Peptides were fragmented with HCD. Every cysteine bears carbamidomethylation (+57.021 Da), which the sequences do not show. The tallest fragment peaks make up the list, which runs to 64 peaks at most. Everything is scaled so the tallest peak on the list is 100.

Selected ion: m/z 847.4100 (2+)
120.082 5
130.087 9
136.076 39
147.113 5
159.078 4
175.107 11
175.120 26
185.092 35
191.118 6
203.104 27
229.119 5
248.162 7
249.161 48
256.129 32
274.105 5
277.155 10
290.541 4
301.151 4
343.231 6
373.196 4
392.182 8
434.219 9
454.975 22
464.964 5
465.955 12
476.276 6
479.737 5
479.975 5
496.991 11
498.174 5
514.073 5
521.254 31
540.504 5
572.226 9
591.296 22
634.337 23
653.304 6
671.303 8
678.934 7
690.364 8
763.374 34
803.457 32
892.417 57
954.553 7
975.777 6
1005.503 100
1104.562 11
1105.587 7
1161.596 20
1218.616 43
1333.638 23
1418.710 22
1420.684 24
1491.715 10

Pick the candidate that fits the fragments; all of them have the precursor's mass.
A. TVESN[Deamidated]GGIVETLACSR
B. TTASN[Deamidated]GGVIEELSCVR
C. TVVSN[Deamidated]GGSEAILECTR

B

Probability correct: 99%
Peak labels: y1 175.120, y3 434.219, y4 521.254, y5 634.337, y6 763.374, y7 892.417, y8 1005.503, y9 1104.562, y10 1161.596, y11 1218.616, y12 1333.638, y13 1420.684, y14 1491.715, b2 203.104, b2-H2O 185.092, b3-H2O 256.129, b7-H2O 572.226, b8-H2O 671.303, a2 175.107, internal AS 159.078, internal ASN[Deamidated] 274.105